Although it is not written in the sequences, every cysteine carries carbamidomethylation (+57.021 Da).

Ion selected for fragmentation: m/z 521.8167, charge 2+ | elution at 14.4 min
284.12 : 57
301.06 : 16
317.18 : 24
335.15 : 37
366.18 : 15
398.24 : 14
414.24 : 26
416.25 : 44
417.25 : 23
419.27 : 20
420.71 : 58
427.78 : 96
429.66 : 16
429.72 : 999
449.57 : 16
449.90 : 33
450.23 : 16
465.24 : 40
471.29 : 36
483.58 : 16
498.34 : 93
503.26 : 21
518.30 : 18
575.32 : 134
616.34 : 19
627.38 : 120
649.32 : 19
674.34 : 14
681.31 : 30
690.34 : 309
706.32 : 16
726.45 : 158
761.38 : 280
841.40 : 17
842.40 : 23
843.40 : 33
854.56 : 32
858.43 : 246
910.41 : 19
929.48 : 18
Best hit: TSKVEPLIR, probability 99%
Mods: none
Chemical formula: C46H83N13O14
Precursor error: +0.6 ppm
Explained intensity: 20%
Cleavages seen: 5 of 8
Protein match: UTP--glucose-1-phosphate uridylyltransferase (galU, Q1DCE1)
Protein positions: 5-13
Organism: Myxococcus xanthus
Observed mass: 1041.619 Da
Stretches of unproven order: P6-R9
Explained peaks:
284.12 : 57 = unknown
301.06 : 16 = unknown
317.18 : 24 = b3
335.15 : 37 = unknown
366.18 : 15 = unknown
398.24 : 14 = b4-H2O
414.24 : 26 = unknown
416.25 : 44 = b4
417.25 : 23 = unknown
419.27 : 20 = y7-NH3++
420.71 : 58 = unknown
427.78 : 96 = y7++
429.66 : 16 = unknown
429.72 : 999 = unknown
449.57 : 16 = unknown
449.90 : 33 = unknown
450.23 : 16 = unknown
465.24 : 40 = unknown
471.29 : 36 = y8++
483.58 : 16 = unknown
498.34 : 93 = y4
503.26 : 21 = unknown
518.30 : 18 = unknown
575.32 : 134 = unknown
616.34 : 19 = unknown
627.38 : 120 = y5
649.32 : 19 = unknown
674.34 : 14 = unknown
681.31 : 30 = unknown
690.34 : 309 = unknown
706.32 : 16 = unknown
726.45 : 158 = y6
761.38 : 280 = unknown
841.40 : 17 = unknown
842.40 : 23 = unknown
843.40 : 33 = unknown
854.56 : 32 = y7
858.43 : 246 = unknown
910.41 : 19 = unknown
929.48 : 18 = unknown

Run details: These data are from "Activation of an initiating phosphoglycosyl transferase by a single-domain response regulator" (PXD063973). Organism(s): Myxococcus xanthus DK 1622. Experimental condition: strain: DK1622 background; material: cells. Protein digestion was performed with trypsin. Measured on Orbitrap Exploris 480 (HCD).